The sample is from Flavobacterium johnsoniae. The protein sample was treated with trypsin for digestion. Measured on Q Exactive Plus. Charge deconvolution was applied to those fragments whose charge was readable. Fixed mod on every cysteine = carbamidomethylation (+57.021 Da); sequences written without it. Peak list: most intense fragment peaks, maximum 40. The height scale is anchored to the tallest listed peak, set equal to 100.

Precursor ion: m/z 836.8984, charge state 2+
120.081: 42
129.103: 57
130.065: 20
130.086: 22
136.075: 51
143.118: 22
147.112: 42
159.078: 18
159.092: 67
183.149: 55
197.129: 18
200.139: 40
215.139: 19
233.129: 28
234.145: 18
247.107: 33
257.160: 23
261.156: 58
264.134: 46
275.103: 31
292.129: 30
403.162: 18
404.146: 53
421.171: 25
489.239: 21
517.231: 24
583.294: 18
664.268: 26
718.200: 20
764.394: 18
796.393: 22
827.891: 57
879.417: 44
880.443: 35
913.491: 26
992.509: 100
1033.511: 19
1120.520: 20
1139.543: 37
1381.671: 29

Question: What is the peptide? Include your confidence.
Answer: QYELM(+15.99)LDDQFLNK
Estimated confidence: very strong

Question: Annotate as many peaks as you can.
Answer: Imm-F (120.081) | y1-H2O+ (129.103) | y1-NH3+ (130.086) | Imm-Y (136.075) | y1+ (147.112) | y2+ (261.156) | a2+ (264.134) | b2-NH3+ (275.103) | b2+ (292.129) | b3-H2O+ (403.162) | b3-NH3+ (404.146) | b3+ (421.171) | internal LM(+15.99)LD (489.239) | b4-NH3+ (517.231) | b5-NH3+ (664.268) | y6+ (764.394) | parent-H2O++ (827.891) | y7+ (879.417) | y8+ (992.509) | y9+ (1139.543) | y11+ (1381.671)